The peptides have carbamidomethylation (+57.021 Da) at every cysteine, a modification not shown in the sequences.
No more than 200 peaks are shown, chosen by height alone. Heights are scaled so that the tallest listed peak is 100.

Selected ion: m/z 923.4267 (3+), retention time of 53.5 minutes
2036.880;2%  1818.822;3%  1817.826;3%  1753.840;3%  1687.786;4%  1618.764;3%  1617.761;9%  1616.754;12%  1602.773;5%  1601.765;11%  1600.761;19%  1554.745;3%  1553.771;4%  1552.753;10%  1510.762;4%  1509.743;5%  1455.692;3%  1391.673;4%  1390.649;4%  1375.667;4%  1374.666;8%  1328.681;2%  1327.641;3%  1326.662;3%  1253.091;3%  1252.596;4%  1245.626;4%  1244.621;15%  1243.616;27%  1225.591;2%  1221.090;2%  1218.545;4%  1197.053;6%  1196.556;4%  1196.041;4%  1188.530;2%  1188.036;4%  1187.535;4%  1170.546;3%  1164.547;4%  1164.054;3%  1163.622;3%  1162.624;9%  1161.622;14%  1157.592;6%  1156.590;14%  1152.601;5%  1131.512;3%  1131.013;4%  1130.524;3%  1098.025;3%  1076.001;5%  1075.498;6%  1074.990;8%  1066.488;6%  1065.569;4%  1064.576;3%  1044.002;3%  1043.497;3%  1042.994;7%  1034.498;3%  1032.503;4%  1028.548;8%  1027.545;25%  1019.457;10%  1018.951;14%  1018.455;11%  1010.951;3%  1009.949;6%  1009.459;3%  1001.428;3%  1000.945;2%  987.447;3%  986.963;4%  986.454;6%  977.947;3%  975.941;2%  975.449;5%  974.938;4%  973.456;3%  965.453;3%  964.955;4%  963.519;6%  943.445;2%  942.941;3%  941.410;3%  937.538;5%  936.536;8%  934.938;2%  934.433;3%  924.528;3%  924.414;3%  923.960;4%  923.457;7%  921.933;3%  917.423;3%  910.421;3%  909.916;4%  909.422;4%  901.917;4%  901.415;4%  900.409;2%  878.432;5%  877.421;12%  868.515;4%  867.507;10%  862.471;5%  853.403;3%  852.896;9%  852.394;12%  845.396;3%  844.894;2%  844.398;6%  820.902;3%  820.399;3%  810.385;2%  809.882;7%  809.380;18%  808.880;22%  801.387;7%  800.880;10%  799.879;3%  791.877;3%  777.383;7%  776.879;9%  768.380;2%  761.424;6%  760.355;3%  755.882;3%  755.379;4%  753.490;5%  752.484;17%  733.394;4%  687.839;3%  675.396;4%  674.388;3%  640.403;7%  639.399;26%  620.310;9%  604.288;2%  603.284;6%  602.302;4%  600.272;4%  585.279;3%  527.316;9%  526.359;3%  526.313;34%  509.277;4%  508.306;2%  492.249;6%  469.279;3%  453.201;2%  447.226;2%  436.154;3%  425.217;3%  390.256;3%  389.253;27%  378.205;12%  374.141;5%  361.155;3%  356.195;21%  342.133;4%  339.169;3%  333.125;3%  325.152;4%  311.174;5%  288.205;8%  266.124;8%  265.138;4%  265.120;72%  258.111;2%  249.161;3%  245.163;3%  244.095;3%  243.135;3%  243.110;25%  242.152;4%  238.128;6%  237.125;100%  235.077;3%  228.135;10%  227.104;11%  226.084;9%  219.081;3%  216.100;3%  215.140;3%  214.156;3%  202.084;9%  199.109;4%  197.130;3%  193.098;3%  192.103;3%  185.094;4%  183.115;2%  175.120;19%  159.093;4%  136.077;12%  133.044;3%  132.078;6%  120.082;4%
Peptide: TYINQLSM(ox)NSPEMSECDILHTLR, 90% / TYINQLSMNSPEM(ox)SECDILHTLR, 5%
Localization is not certain.
Monoisotopic mass: 2767.2615 Da; Precursor neutral mass: 2767.258 Da; Stretches of unproven order: T1-Y2, P11-E12
Assigned peaks under the best match: 133.044 imm C(cam); 136.077 imm Y; 175.120 y1; 185.094 internal SP; 197.130 internal TL-H2O; 199.109 internal PE-CO; 202.084 internal NS; 214.156 internal QL-CO; 215.140 internal TL; 219.081 internal MS; 227.104 internal PE; 228.135 internal IN; 235.077 internal SM(ox); 237.125 a2; 238.128 a2 isotope; 242.152 internal QL; 243.110 internal NQ; 265.120 b2; 266.124 b2 isotope; 288.205 y2; 356.195 internal INQ; 378.205 b3; 389.253 y3; 390.256 y3 isotope; 436.154 internal SM(ox)NS; 469.279 internal INQL; 492.249 b4; 508.306 y4-H2O; 526.313 y4; 527.316 y4 isotope; 602.302 b5-H2O; 603.284 b5-NH3; 604.288 b5-NH3 isotope; 620.310 b5; 639.399 y5; 640.403 y5 isotope; 687.839 y11++; 733.394 b6; 752.484 y6; 753.490 y6 isotope; 791.877 y13-H2O++; 800.880 y13++; 801.387 y13++ isotope; 844.398 y14++; 844.894 y14++ isotope; 845.396 y14++ 2nd isotope; 867.507 y7; 868.515 y7 isotope; 901.415 y15++; 901.917 y15++ isotope; 917.423 prec-H2O+++; 942.941 y16-CH4SO++; 943.445 y16-CH4SO++ isotope; 974.938 y16++; 986.454 y17-CH4SO++; 986.963 y17-CH4SO++ isotope; 1009.459 y17-H2O++; 1009.949 y17-NH3++; 1018.455 y17++; 1018.951 y17++ isotope; 1019.457 y17++ 2nd isotope; 1027.545 y8; 1028.548 y8 isotope; 1042.994 y18-CH4SO++; 1043.497 y18-CH4SO++ isotope; 1044.002 y18-CH4SO++ 2nd isotope; 1066.488 y18-NH3++; 1074.990 y18++; 1075.498 y18++ isotope; 1076.001 y18++ 2nd isotope; 1130.524 y19-NH3++; 1156.590 y9; 1157.592 y9 isotope; 1164.054 y20-CH4SO++; 1164.547 y20-CH4SO++ isotope; 1187.535 y20-NH3++; 1188.036 y20-NH3++ isotope; 1188.530 y20-NH3++ 2nd isotope; 1196.041 y20++; 1243.616 y10; 1244.621 y10 isotope; 1245.626 y10 2nd isotope; 1252.596 y21++; 1253.091 y21++ isotope; 1374.666 y11; 1375.667 y11 isotope; 1600.761 y13; 1601.765 y13 isotope; 1602.773 y13 2nd isotope; 1687.786 y14

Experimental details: The protease used was trypsin. Instrument and fragmentation method: Orbitrap Exploris 480, HCD.